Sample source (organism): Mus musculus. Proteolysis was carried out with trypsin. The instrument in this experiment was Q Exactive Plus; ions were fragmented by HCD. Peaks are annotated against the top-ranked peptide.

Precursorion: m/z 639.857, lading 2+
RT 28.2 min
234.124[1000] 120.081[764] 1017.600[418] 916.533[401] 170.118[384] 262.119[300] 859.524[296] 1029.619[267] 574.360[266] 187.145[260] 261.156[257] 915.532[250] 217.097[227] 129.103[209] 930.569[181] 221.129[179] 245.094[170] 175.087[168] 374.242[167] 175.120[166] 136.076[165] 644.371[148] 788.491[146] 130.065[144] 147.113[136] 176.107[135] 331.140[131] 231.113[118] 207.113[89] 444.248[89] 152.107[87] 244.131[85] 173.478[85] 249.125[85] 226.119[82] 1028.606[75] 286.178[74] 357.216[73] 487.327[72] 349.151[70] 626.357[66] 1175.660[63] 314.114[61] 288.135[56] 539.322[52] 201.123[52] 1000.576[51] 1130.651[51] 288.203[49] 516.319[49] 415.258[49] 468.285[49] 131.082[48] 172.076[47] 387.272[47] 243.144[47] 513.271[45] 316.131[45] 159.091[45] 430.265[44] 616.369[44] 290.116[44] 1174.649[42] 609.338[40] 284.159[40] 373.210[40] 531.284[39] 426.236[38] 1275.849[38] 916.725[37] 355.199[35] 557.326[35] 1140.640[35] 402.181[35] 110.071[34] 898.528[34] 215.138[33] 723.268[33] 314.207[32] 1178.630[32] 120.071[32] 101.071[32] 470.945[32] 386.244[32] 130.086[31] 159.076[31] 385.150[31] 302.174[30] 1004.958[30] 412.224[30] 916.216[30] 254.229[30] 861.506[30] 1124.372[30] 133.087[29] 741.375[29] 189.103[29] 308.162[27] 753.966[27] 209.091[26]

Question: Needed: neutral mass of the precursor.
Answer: The calculation (m/z − 1.00728) × 2 returns 1277.699 Da.

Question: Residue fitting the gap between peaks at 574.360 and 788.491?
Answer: Gap of 214.131 observed, consistent with residue mass 214.132 for lysine (K) with hydroxyisobutyrylation.

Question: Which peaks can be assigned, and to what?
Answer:
ion	m/z
Imm-F	120.081
y1-H2O+	129.103
y1-NH3+	130.086
internal-SA-CO	131.082
y1+	147.113
internal-SA	159.076
internal-SL	201.123
a2+	234.124
y2-H2O+	243.144
y2-NH3+	244.131
b2-NH3+	245.094
y2+	261.156
b2+	262.119
internal-K(+86.04)S-H2O	284.159
internal-AK(+86.04)	286.178
internal-K(+86.04)S	302.174
internal-SLL	314.207
b3-H2O+	331.140
b3+	349.151
internal-AK(+86.04)S-H2O	355.199
y3-NH3+	357.216
internal-AK(+86.04)S	373.210
y3+	374.242
b4-H2O+	402.181
internal-K(+86.04)SL	415.258
y7++	430.265
internal-SAAK(+86.04)	444.248
y4+	487.327
y5-NH3+	557.326
y5+	574.360
y6+	788.491
y7+	859.524
y8+	930.569
y9-NH3+	1000.576
y9+	1017.600

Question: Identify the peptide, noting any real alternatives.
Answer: NFSAAK(+86.04)SLLNK [fairly confident, 90%]

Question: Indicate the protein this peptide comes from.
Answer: Calcium/calmodulin-dependent protein kinase type II subunit gamma (Camk2g, Q923T9), residues 313 to 323 (other genes whose proteins hold it: 1).

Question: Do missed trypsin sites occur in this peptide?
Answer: Missed sites: 0.

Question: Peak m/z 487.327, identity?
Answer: That's y4+ at m/z 487.327, in other words the last 4 residues (LLNK), charge 1+.